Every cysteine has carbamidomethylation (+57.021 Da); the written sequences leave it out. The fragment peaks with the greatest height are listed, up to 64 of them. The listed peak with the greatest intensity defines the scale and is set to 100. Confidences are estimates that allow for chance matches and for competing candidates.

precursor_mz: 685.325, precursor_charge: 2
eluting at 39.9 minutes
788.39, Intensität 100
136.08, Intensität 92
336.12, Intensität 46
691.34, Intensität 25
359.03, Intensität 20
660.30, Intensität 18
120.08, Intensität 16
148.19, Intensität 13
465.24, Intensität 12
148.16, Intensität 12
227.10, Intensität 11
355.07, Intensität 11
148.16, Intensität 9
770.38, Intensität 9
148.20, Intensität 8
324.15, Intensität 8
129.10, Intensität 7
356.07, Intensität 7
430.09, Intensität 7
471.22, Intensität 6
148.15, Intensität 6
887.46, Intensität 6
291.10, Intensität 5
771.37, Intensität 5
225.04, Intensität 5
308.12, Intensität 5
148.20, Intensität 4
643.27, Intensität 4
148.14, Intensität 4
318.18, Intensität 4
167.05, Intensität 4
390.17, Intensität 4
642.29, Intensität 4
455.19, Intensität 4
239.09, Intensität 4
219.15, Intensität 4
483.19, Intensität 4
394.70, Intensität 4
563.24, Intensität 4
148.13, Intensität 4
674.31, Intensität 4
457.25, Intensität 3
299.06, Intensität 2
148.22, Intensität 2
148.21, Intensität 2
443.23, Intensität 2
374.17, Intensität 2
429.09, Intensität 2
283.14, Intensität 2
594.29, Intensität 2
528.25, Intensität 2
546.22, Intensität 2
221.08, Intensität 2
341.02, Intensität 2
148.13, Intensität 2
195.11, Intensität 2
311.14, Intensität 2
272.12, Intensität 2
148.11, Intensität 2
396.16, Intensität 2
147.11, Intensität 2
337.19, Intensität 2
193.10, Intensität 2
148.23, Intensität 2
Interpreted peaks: 147.11 (y1+ +K), 318.18 (y3+ +GN), 465.24 (y4+ +F), 594.29 (y5+ +E), 691.34 (y6+ +P), 788.39 (y7+ +P), 394.70 (y7++), 887.46 (y8+ +V), 336.12 (b3+ +DGY), 483.19 (b4+ +F), 129.10 (y1-H2O+), 674.31 (y6-NH3+), 770.38 (y7-H2O+), 771.37 (y7-NH3+), 308.12 (a3+), 455.19 (a4+), 195.11 (int. PP), 227.10 (int. PE), 283.14 (int. YF-CO), 311.14 (int. YF), 324.15 (int. PPE), 374.17 (int. PEF), 471.22 (int. PPEF), 528.25 (int. PPEFG), 642.29 (int. PPEFGN), 120.08 (Imm-F), 136.08 (Imm-Y)
Interpretation: DGYFVPPEFGNK
Reliability: almost certain
Also possible: none
Molecular formula: C65H88N14O19; Explained intensity: 67%; Backbone bonds with an ion: 8 of 11; Measured neutral mass: 1368.635 Da

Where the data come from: The proteins underwent trypsin digestion. Recorded on Orbitrap Fusion.